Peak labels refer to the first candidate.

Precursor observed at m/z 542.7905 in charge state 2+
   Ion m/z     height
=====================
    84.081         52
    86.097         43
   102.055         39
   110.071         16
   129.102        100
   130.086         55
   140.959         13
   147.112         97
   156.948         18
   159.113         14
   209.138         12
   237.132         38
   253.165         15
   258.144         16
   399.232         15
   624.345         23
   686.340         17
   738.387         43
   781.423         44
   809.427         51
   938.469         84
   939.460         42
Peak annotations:
147.11 → y1
686.34 → y7
399.23 → b3
624.35 → b6
738.39 → b7
809.43 → b8
938.47 → b9
129.10 → y1-H2O
130.09 → y1-NH3
258.14 → y2-H2O
253.17 → b2-NH3
84.08 → immonium K-NH3
86.10 → immonium L/I
102.06 → immonium E
Call: LREPGANAEK - confident
Mods: none
Theoretical neutral mass: 1083.5673 Da
Precursor mass error: -0.8 ppm
Bonds covered: 5 of 9
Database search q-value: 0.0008
Measured neutral mass: 1083.566 Da

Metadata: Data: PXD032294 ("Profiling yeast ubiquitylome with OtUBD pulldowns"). The biological material was derived from Saccharomyces cerevisiae. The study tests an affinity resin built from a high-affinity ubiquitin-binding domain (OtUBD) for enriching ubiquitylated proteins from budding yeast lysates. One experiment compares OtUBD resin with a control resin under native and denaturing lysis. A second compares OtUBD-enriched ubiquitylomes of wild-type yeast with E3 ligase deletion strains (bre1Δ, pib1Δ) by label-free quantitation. Recorded for this sample: material: whole cell lysate, affinity pulldown eluate; medium: YPD; time: mid-exponential phase. Protease for the digest: trypsin. The peptides were measured on Q Exactive.